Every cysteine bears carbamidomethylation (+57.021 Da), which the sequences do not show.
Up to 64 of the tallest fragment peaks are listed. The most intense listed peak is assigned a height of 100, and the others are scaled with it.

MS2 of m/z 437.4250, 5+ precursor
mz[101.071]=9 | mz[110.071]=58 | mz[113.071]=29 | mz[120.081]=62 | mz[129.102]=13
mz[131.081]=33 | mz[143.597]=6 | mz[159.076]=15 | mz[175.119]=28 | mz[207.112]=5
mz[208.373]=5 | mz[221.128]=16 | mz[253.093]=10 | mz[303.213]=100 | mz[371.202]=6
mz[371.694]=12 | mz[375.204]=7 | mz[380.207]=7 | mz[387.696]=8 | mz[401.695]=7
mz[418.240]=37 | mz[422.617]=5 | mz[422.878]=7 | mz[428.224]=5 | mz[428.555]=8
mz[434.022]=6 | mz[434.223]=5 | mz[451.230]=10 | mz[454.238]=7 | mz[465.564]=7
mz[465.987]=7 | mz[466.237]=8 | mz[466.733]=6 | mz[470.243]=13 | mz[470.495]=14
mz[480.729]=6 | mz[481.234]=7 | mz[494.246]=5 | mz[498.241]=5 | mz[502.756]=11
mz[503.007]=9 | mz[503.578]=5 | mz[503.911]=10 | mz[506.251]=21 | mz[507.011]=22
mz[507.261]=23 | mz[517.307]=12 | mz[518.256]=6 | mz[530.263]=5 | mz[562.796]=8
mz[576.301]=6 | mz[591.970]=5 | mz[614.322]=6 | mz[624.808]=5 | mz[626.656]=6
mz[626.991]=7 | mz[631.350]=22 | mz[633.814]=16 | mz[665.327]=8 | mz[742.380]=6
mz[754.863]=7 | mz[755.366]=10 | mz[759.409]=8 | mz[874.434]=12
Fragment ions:
m/z 175.119: y1
m/z 303.213: y2
m/z 418.240: y3
m/z 517.307: y4
m/z 631.350: y5
m/z 759.409: y6
m/z 380.207: y6²⁺
m/z 874.434: y7
m/z 506.251: y8²⁺
m/z 562.796: y9²⁺
m/z 454.238: y11³⁺
m/z 626.656: y15³⁺
m/z 159.076: b2
m/z 480.729: b8²⁺
m/z 530.263: b9²⁺
m/z 518.256: b13³⁺
m/z 143.597: y2-NH3²⁺
m/z 614.322: y5-NH3
m/z 742.380: y6-NH3
m/z 371.202: y6-H2O²⁺
m/z 371.694: y6-NH3²⁺
m/z 131.081: a2
m/z 434.022: p-NH3⁵⁺
m/z 253.093: internal-HD
m/z 101.071: Imm-Q
m/z 110.071: Imm-H
m/z 120.081: Imm-F
m/z 434.223: p-NH3⁵⁺ iso1
m/z 481.234: b8²⁺ iso1
m/z 626.991: y15³⁺ iso1
Top candidate: GTFSHRHHVLHDQNVDKR
Probability: 0.99
Error: -0.3 ppm
Matched intensity: 62%
Bonds covered: 13 of 17
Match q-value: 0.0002
Protein: 2-oxoglutarate dehydrogenase complex component E1 (OGDH, Q02218)
Neutral mass: 2182.089 Da

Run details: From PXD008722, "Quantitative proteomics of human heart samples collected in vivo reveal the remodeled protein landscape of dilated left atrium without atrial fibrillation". This one is from Homo sapiens. Conditions of this sample: material: right atrium biopsy; clinical group: mitral valve regurgitation; fraction: 12. Protein cleavage by trypsin. The peptide ions were fragmented by HCD; the mass spectrometer was Q Exactive.